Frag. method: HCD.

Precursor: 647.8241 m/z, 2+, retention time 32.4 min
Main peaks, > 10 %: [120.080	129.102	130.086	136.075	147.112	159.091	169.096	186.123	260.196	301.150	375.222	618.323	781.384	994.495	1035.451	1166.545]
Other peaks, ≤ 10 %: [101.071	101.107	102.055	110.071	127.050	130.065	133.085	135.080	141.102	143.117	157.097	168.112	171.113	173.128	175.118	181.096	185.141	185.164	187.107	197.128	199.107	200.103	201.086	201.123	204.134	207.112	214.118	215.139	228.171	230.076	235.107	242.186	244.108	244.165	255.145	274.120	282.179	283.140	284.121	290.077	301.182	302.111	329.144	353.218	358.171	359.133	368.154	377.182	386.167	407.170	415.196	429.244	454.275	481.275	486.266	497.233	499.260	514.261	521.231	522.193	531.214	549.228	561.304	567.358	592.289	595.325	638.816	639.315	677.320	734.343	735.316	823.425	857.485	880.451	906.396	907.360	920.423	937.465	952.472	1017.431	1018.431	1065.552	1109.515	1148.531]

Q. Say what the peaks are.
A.
y1-H2O 129.102
y1 147.112
y2 260.196
b3 301.150
y9 994.495
y1-NH3 130.086
b10 1035.451
y11 1166.545
imm. Y 136.075
imm. W 159.091
y6 781.384
y5 618.323
b2-NH3 169.096
b2 186.123
y3 375.222
internal-YGWD 522.193
b6 514.261
y10 1109.515
a1 101.107
b7 677.320
internal-GWD 359.133
p-NH3 2+ 639.315
b8 734.343
y2-H2O 242.186
b3-NH3 284.121
b11 1148.531
b3-H2O 283.140
b4 358.171
b2-H2O 168.112
y4 561.304
b9 920.423
internal-GW 244.108
y8 937.465
internal-N(+0.98)GGV 329.144
a6 486.266
internal-WD 302.111
b10-NH3 1018.431
p-H2O 2+ 638.816
internal-GGV 214.118
b10-H2O 1017.431
internal-GV 157.097
internal-WD-CO 274.120
internal-GGVY 377.182
b6-NH3 497.233
y7 880.451
internal-GN(+0.98)G 230.076
internal-YGW 407.170
b5 415.196

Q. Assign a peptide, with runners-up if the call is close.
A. KGN(+0.98)GGVYGWDLK (very strong)